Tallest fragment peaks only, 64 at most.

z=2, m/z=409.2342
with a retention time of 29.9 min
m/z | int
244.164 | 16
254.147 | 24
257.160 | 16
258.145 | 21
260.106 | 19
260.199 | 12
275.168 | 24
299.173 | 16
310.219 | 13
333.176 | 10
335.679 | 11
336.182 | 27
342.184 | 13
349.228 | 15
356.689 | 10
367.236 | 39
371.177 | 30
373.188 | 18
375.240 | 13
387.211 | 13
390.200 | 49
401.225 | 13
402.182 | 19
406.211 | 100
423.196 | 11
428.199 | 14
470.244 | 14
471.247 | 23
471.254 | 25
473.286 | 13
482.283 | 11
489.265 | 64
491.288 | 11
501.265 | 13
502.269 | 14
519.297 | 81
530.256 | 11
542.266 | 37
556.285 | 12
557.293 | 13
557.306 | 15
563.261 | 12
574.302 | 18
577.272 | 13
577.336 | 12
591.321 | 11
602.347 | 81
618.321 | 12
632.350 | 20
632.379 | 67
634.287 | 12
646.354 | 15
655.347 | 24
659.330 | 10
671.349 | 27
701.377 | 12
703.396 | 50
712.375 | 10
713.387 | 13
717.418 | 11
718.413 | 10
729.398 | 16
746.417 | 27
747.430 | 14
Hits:
- ANLLMQK (0.99)
Precursor mass error: +1.3 ppm
Intensity explained: 30%
Backbone bonds with an ion: 6 of 6
Measured neutral mass: 816.454 Da
Annotation: 406.211 y(3); 519.297 y(4); 632.379 y(5); 671.349 b(6); 746.417 y(6); 275.168 y(2); 258.145 y(2)-NH3; 373.188 LMQ internal; 257.160 y(2)-H2O; 729.398 y(6)-NH3; 299.173 b(3); 502.269 y(4)-NH3

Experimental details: Sample origin: Phocaeicola dorei CL02T00C15. The study asks how Bacteroides species change Clostridioides difficile toxin expression in mixed biofilms. Proteomics compares Phocaeicola (Bacteroides) dorei biofilms grown alone with biofilms co-cultured with C. difficile, three biological replicates each. Conditions of this sample: strain: CL02T00C15; medium: SAB+ broth. Protease: trypsin. Spectra from timsTOF Pro.